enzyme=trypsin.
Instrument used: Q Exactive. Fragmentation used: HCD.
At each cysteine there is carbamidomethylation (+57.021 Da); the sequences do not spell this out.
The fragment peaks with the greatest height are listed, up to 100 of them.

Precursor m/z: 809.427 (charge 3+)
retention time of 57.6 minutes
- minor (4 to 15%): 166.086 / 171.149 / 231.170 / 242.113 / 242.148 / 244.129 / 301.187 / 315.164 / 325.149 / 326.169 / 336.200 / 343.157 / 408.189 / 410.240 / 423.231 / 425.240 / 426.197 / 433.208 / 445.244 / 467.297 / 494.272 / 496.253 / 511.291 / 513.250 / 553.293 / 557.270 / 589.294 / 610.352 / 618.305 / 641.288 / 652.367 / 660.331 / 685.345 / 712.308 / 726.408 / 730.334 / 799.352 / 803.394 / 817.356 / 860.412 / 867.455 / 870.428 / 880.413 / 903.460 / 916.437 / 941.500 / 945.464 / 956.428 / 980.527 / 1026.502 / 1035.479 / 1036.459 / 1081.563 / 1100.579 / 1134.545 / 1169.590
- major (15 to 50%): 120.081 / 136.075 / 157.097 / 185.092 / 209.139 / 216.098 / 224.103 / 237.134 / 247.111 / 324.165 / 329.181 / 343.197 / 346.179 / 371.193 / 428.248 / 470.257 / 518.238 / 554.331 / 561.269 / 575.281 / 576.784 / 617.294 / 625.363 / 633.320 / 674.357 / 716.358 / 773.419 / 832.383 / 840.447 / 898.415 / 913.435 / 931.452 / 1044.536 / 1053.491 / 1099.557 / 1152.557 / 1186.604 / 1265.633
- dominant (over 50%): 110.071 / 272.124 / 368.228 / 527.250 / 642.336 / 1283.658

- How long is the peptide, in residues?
  Its length is 25 residues.

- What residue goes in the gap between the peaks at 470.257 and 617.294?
  Difference 147.037, in line with methionine (M) with oxidation (residue mass 147.035).

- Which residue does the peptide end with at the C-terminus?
  Leucine or isoleucine (L/I)

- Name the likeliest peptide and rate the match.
  GDVVVM(ox)VSGALVPSGTTNTASVHVL
P(correct): 99%

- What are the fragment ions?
  231.170 → y2
368.228 → y3
467.297 → y4
554.331 → y5
625.363 → y6
726.408 → y7
840.447 → y8
941.500 → y9
1099.557 → y11
1186.604 → y12
1283.658 → y13
642.336 → y13^2
272.124 → b3
371.193 → b4
470.257 → b5
617.294 → b6
716.358 → b7
803.394 → b8
860.412 → b9
931.452 → b10
1044.536 → b11
1081.563 → y11-H2O
1169.590 → y12-NH3
1265.633 → y13-H2O
633.320 → y13-H2O^2
553.293 → b6-CH4SO
652.367 → b7-CH4SO
867.455 → b10-CH4SO
913.435 → b10-H2O
244.129 → a3
343.197 → a4
903.460 → a10
157.097 → int. PS-CO
185.092 → int. PS
209.139 → int. VH-CO
216.098 → int. TN
224.103 → int. PSG-H2O
237.134 → int. VH
242.113 → int. PSG
242.148 → int. GAL
247.111 → int. VM(ox)
315.164 → int. VSGA
324.165 → int. SVH
329.181 → int. SGAL
336.200 → int. VHV
343.157 → int. PSGT
346.179 → int. VVM(ox)
423.231 → int. SVHV
433.208 → int. VM(ox)VS
445.244 → int. VVVM(ox)
110.071 → immonium H